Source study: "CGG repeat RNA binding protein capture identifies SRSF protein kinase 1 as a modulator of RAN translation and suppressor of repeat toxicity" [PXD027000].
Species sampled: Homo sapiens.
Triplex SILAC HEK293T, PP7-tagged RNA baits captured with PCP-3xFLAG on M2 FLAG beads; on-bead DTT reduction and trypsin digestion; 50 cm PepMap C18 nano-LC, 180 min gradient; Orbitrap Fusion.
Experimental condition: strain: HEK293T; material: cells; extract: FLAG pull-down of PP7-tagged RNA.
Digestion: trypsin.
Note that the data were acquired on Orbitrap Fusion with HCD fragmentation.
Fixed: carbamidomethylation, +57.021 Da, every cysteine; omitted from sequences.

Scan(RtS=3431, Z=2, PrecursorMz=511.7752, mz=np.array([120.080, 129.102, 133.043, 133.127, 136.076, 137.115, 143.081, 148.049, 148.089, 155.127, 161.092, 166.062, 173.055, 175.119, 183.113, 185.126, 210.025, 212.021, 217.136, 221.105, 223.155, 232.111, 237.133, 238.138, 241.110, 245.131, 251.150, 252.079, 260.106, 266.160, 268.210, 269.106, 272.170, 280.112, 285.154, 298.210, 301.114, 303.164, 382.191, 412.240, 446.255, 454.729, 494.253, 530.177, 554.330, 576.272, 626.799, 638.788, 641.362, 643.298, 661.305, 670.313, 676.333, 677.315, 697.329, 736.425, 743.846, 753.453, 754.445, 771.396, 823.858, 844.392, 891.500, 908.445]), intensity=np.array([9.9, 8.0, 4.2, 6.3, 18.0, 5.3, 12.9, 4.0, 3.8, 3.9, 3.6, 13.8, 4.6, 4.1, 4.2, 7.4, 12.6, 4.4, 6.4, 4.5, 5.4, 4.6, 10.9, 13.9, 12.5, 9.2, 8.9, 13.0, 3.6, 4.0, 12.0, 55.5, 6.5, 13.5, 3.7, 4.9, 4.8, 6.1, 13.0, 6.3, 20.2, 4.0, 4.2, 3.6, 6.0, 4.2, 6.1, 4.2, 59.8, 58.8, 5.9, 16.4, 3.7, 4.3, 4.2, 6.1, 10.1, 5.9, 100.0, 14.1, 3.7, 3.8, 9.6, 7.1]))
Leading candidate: MHLSQIQR[Label:13C(6)15N(4)] (confidence 0.99)
PTMs: a heavy SILAC label on R8
Formula: C36[13C]6H73N11[15N]4O12S
Calculated monoisotopic mass: 1021.5367 Da
Mass error: -0.8 ppm
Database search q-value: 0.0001
Protein: Eukaryotic translation initiation factor 3 subunit A (EIF3A, Q14152)
Organism: Homo sapiens
Neutral mass: 1021.536 Da
What each peak is: y1 at 185.13, HL-CO internal at 223.16, a2 at 241.11, HL internal at 251.15, b2 at 269.11, b3 at 382.19, y7++ at 446.26, y4 at 554.33, y5 at 641.36, y6-H2O at 736.43, y6 at 754.45, y7 at 891.50